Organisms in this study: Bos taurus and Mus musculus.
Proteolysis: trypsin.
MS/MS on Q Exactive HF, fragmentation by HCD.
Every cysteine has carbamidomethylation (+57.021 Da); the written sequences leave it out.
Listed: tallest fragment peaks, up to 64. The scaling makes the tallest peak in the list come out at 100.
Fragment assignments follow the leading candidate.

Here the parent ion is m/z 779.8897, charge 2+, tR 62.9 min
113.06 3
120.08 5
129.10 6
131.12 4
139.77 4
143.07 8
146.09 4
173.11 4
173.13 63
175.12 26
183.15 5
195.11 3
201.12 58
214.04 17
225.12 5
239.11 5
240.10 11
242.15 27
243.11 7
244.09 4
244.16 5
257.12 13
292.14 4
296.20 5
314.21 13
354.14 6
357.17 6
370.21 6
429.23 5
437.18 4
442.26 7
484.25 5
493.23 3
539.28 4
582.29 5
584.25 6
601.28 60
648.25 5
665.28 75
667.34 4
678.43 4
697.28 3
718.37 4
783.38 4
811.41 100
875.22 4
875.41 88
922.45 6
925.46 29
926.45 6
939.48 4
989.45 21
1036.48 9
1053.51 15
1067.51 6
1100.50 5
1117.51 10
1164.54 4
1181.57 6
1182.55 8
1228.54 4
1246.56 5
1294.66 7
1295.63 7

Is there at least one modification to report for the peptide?
Yes, the peptide has oxidation on M11.

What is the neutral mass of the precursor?
1557.765 Da, found by subtracting 1.00728 from the m/z and multiplying the difference by 2.

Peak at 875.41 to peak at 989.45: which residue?
The residue mass of asparagine (N) is 114.04, which matches the gap of 114.04.

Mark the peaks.
173.13  a2
175.12  y1
201.12  b2
242.15  int(LQ)
243.11  int(QN)
257.12  int(QQ)
296.20  b3-H2O
314.21  b3
370.21  int(LQQ)
437.18  y3
442.26  b4
484.25  int(LQQN)
601.28  y5-CH4SO
648.25  y5-NH3
665.28  y5
667.34  b6-NH3
811.41  y7-CH4SO
875.41  y7
925.46  y8-CH4SO
989.45  y8
1053.51  y9-CH4SO
1117.51  y9
1181.57  y10-CH4SO
1228.54  y10-NH3
1294.66  y11-CH4SO

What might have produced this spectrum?
TVLQQNPIPMM[Oxidation]DR
Probability correct: 90%
Other possibilities: TVLQQNPIPM[Oxidation]MDR - 5%
Too few site-determining ions to place the modification firmly.

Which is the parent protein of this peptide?
Rod cGMP-specific 3',5'-cyclic phosphodiesterase subunit alpha (PDE6A, P11541, Bos taurus), residues 751 to 763; it is shared, with other genes numbering 1.

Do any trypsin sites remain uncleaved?
No, none.

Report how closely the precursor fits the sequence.
m/z calculated: 779.8894. Resulting error: +0.3 ppm.

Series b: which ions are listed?
b2, b3 and b4.